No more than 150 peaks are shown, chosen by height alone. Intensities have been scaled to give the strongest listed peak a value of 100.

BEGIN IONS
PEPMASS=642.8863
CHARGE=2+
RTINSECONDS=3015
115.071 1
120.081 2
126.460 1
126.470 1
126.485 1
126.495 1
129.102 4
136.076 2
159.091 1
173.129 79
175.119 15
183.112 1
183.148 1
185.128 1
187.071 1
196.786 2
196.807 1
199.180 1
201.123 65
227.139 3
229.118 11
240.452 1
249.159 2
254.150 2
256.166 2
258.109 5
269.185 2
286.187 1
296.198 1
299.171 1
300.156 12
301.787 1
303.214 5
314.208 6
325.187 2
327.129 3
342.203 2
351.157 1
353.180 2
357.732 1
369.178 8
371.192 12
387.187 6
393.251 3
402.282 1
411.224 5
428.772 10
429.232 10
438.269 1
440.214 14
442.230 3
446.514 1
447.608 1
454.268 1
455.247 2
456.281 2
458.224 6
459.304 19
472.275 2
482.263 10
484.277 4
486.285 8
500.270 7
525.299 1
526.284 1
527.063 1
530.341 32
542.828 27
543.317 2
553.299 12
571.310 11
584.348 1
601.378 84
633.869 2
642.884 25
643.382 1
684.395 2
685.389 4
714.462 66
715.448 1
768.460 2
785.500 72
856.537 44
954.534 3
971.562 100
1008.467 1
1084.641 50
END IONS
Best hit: SIIDAAIAAGVKR
Confidence: confident
Runners-up: none close
Molecular formula: C56H101N17O17
Calculated monoisotopic mass: 1283.7561 Da
Share of listed intensity explained: 90%
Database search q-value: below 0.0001
Neutral mass: 1283.758 Da
Ions assigned: 173.129 (a2+) | 175.119 (y1+) | 183.112 (b2-H2O+) | 185.128 (internal-AI) | 187.071 (internal-DA) | 201.123 (b2+) | 229.118 (internal-ID) | 256.166 (internal-AAI) | 258.109 (internal-DAA) | 286.187 (y2-NH3+) | 296.198 (b3-H2O+) | 299.171 (internal-AAGV) | 300.156 (internal-IDA) | 303.214 (y2+) | 314.208 (b3+) | 342.203 (internal-IID) | 357.732 (y7++) | 371.192 (internal-IDAA) | 393.251 (y8++) | 402.282 (y3+) | 411.224 (b4-H2O+) | 428.772 (y9++) | 429.232 (b4+) | 459.304 (y4+) | 472.275 (a5+) | 482.263 (b5-H2O+) | 486.285 (y10++) | 500.270 (b5+) | 530.341 (y5+) | 542.828 (y11++) | 543.317 (a6+) | 553.299 (b6-H2O+) | 571.310 (b6+) | 584.348 (y6-NH3+) | 601.378 (y6+) | 642.884 (p++) | 643.382 (p++ isotope) | 684.395 (b7+) | 714.462 (y7+) | 785.500 (y8+) | 856.537 (y9+) | 954.534 (y10-NH3+) | 971.562 (y10+) | 1084.641 (y11+)

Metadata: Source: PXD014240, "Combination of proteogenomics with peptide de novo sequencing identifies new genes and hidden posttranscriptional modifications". In terms of species, the sample is from Sordaria macrospora. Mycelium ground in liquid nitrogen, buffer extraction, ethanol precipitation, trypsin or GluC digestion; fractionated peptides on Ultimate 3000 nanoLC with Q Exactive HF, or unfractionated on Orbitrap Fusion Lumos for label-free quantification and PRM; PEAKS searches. The sample: strain: R19027 (wild type); genotype: wild type; genome: PRJNA391581; material: mycelium; time: 7 days; medium: BMM liquid medium; method: trypsin digestion, pH 8. The proteins underwent trypsin digestion.